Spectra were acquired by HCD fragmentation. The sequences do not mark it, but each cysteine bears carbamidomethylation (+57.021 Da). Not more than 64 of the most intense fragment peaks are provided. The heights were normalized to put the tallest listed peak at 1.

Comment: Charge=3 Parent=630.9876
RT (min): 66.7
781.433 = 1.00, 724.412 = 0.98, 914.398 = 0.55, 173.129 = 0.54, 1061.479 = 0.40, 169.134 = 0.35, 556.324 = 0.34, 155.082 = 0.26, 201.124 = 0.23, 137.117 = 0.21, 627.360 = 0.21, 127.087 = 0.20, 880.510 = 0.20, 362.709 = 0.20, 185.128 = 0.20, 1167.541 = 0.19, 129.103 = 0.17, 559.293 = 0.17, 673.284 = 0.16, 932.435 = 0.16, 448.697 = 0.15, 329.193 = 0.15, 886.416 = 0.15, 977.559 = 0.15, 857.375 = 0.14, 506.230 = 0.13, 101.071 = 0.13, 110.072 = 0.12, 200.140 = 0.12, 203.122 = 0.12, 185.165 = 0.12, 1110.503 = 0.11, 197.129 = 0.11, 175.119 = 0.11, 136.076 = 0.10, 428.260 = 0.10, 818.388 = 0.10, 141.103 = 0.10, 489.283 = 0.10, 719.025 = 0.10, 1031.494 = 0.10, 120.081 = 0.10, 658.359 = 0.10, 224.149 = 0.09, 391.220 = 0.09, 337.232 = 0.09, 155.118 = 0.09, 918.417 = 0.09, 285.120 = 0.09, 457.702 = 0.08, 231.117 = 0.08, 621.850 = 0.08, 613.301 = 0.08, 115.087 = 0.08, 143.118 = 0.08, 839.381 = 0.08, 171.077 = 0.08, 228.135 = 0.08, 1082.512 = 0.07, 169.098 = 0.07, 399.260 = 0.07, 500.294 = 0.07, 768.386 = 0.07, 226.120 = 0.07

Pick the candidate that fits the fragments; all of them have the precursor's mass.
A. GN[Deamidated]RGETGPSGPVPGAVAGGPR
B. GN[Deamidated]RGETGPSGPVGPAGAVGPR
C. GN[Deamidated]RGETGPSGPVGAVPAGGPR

Answer: B, GN[Deamidated]RGETGPSGPVGPAGAVGPR.

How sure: 99%
Peak annotations: 175.119 = y_1; 329.193 = y_3; 428.260 = y_4; 556.324 = y_6; 627.360 = y_7; 724.412 = y_8; 362.709 = y_8++; 781.433 = y_9; 391.220 = y_9++; 880.510 = y_10; 977.559 = y_11; 489.283 = y_11++; 673.284 = b_7; 857.375 = b_9; 914.398 = b_10; 457.702 = b_10++; 506.230 = b_11++; 1167.541 = b_13; 448.697 = b_10-H2O++; 127.087 = internal-GP-CO; 141.103 = internal-PA-CO; 155.082 = internal-GP; 169.098 = internal-PA; 169.134 = internal-PV-CO; 197.129 = internal-PV; 226.120 = internal-GPA; 228.135 = internal-GAV